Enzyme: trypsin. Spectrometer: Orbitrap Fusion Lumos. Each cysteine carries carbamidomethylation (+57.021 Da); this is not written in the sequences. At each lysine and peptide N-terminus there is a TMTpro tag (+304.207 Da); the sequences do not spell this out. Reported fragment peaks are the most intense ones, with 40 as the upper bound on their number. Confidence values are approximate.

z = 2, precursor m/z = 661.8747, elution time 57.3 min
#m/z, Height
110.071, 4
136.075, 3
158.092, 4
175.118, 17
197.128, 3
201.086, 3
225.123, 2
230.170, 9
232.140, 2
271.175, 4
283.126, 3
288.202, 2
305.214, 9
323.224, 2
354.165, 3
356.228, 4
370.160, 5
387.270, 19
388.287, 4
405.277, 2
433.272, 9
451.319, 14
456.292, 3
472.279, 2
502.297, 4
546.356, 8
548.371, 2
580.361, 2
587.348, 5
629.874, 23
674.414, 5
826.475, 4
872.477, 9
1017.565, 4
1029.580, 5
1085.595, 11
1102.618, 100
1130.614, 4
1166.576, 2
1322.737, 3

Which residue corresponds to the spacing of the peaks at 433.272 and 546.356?
Gap: 113.084 | Match: leucine or isoleucine (L/I) | Residue mass: 113.084

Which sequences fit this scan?
QLQM(ox)DVIR
Certainty: high, 99%
Close rivals: none close

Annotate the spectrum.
[(158.09, "y1-NH3"), (175.12, "y1"), (271.18, "y2-NH3"), (288.20, "y2"), (305.21, "intact tag"), (387.27, "y3"), (405.28, "a1"), (433.27, "b1"), (502.30, "y4"), (546.36, "b2"), (629.87, "precursor-CH4SO²⁺"), (674.41, "b3"), (826.48, "y7-CH4SO"), (872.48, "b5-CH4SO"), (1130.61, "b7-H2O"), (1322.74, "precursor")]

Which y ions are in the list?
y1, y2, y3 and y4.

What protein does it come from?
Twinfilin-1 (Twf1, Q91YR1), residues 286 to 293.

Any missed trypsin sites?
Zero.

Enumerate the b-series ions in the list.
b1, b2 and b3.